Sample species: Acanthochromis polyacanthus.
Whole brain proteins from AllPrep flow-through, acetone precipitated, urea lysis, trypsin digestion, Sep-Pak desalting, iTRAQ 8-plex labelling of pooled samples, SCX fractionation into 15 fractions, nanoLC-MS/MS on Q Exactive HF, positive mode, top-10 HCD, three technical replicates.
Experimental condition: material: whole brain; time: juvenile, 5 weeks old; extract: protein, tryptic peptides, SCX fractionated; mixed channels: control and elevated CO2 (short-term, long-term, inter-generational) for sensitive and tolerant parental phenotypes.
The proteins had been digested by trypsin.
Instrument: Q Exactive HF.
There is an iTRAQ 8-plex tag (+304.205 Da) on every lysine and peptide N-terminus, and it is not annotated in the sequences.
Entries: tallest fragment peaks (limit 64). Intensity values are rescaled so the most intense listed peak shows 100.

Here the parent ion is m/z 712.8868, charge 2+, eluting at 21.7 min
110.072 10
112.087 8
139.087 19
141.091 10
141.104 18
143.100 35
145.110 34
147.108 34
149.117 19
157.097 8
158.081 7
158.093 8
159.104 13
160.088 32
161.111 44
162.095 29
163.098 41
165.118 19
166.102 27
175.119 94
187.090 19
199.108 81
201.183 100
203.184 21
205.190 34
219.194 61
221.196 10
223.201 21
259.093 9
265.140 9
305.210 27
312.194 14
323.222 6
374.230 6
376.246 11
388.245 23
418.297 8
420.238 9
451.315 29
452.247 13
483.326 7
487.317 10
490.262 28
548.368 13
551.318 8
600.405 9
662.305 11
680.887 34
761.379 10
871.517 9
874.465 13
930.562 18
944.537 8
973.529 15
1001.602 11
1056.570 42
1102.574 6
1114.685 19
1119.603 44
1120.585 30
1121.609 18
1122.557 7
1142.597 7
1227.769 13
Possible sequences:
  M[Oxidation]VLVGDVTDR: fairly high
Theoretical neutral mass: 1423.7648 Da
Precursor error: -4.0 ppm
Cleavages seen: 6 of 9
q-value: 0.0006
Marked peaks: 175.119 -> y1, 490.262 -> y4, 662.305 -> y6, 761.379 -> y7, 874.465 -> y8, 973.529 -> y9, 452.247 -> b1, 551.318 -> b2, 158.093 -> y1-NH3, 487.317 -> b2-CH4SO, 600.405 -> b3-CH4SO, 871.517 -> b6-CH4SO, 680.887 -> p-CH4SO(2+), 112.087 -> imm. R-NH3, 305.210 -> tag ion